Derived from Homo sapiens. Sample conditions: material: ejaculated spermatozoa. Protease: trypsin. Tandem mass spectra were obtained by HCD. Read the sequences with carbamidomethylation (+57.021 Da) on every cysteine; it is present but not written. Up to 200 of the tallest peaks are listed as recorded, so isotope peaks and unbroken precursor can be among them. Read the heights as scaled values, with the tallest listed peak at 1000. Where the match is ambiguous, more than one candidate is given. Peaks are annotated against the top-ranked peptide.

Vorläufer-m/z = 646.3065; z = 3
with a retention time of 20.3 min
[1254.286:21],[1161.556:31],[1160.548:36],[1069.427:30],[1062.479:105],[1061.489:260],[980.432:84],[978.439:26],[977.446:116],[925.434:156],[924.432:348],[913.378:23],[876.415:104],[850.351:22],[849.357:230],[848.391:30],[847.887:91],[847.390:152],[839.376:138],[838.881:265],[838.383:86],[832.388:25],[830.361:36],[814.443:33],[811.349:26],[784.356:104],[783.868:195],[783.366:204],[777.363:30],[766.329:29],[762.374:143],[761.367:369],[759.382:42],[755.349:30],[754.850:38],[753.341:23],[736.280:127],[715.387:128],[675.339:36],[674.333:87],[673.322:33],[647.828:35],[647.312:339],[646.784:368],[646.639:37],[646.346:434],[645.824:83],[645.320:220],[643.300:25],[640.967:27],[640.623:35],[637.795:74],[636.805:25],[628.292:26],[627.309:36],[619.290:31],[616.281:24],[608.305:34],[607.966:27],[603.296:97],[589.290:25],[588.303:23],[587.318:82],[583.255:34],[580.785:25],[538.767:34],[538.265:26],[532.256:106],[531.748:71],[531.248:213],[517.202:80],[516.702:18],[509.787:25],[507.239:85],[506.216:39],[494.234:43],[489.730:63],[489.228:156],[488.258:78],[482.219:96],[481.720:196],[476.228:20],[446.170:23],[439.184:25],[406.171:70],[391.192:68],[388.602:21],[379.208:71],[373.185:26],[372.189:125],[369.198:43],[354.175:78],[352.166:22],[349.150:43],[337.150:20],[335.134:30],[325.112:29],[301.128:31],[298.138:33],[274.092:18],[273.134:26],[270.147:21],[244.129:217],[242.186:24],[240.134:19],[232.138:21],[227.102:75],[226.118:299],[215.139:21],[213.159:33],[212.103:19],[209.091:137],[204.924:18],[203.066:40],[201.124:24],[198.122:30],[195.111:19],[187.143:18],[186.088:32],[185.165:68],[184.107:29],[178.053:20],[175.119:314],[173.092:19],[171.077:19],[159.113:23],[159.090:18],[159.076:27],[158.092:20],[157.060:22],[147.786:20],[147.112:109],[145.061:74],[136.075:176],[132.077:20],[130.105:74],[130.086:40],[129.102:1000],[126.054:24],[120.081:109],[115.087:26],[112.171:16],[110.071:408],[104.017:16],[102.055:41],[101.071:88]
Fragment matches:
* 110.071 = imm H
* 761.367 = y7
* 924.432 = y8
* 175.119 = y1
* 226.118 = b2-H2O
* 838.881 = y15-NH3(2+)
* 1061.489 = y9
* 244.129 = b2
* 531.248 = y9(2+)
* 783.366 = y14(2+)
* 783.868 = y14(2+) isotope
* 136.075 = imm Y
* 925.434 = y8 isotope
* 847.390 = y15(2+)
* 762.374 = y7 isotope
* 839.376 = y15-NH3(2+) isotope
* 372.189 = b3
* 876.415 = b8
* 603.296 = y5
* 847.887 = y15(2+) isotope
* 101.071 = imm Q
* 674.333 = y6
* 838.383 = y15-H2O(2+)
* 507.239 = b9(2+)
* 354.175 = b3-H2O
* 227.102 = b2-NH3
* 531.748 = y9(2+) isotope
* 406.171 = internal-GYNA
* 369.198 = y3
* 349.150 = internal-QGY
* 754.850 = y13(2+)
* 1160.548 = y10
* 675.339 = y6 isotope
* 640.623 = prec-NH3(3+)
* 608.305 = y16(3+) isotope
* 673.322 = y12(2+)
* 186.088 = internal-QG
* 301.128 = internal-HY
* 1161.556 = y10 isotope
* 755.349 = y13(2+) isotope
* 848.391 = y15(2+) 2nd isotope
* 335.134 = internal-GYN
* 777.363 = b7
* 607.966 = y16(3+)
* 159.076 = internal-SA
* 273.134 = internal-HY-CO
* 580.785 = y10(2+)
* 352.166 = y3-NH3
* 158.092 = y1-NH3
Top candidate: DKQGYNAVHYSAAYGHR (prob. 99%)
Molecular formula: C85H121N27O26 | Matched intensity: 45% | Protein: Serine/threonine-protein phosphatase 6 regulatory ankyrin repeat subunit A (ANKRD28, O15084) | Measured neutral mass: 1935.898 Da | Order not fixed by the main ion series: N6-A7, A13-Y14, G15-H16